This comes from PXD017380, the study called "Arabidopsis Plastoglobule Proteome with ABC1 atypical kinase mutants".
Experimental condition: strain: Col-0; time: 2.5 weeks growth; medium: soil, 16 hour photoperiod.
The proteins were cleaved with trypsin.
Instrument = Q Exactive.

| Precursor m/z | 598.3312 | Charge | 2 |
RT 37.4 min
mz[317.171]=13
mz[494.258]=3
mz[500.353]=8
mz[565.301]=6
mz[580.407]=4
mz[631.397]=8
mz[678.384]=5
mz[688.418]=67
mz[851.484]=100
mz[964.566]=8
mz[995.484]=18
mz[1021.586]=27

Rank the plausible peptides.
SSGLYGMLIVR
Assignment confidence: near certain, 99%

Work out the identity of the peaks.
y4: 500.353
y5: 631.397
y6: 688.418
y7: 851.484
y8: 964.566
y9: 1021.586

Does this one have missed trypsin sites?
Missed sites: 0.